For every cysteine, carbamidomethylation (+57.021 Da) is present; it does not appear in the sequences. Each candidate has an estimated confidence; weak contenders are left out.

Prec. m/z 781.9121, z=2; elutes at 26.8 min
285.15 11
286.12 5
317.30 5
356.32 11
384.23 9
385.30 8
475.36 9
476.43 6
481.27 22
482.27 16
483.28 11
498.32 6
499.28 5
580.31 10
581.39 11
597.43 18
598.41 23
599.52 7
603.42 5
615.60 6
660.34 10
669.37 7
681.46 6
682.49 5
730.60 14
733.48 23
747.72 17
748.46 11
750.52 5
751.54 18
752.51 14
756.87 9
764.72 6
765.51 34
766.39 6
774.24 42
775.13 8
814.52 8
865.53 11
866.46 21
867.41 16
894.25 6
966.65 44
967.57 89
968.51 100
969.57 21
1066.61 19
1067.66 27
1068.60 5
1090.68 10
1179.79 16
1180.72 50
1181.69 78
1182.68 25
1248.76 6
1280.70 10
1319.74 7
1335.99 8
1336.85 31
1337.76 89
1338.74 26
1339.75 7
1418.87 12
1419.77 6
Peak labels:
317.30: y_3 +AVK
475.36: y_5 +SA
603.42: y_6 +Q
750.52: y_7 +F
865.53: y_8 +D
966.65: y_9 +T
1179.79: y_11 +NV
1335.99: y_13 +GV
285.15: b_3 +VQG
384.23: b_4 +V
498.32: b_5 +N
597.43: b_6 +V
733.48: y_7-NH3
481.27: b_5-NH3
580.31: b_6-NH3
681.46: b_7-NH3
356.32: a_4
Assignment: VQGVNVTDFQSAAVK [probable]
Mods: none | Calculated mass: 1561.8100 Da | Error: -0.2 ppm | Explained intensity: 18% | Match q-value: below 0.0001 | Protein match: Methylenetetrahydrofolate reductase (B2M23_04865, A0AAC9QY83) | Position in protein: 42-56 | Species: Eubacterium limosum | Measured neutral mass: 1561.810 Da

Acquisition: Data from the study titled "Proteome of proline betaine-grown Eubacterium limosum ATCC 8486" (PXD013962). Organism of origin: Eubacterium limosum. Recorded for this sample: strain: ATCC 8486; material: cells; medium: defined medium with 50 mM proline betaine; treatment: growth substrate proline betaine. The protease used was trypsin. What were the spectra measured on? Orbitrap Fusion. MS2 resolution: low (0.5 m/z tolerance).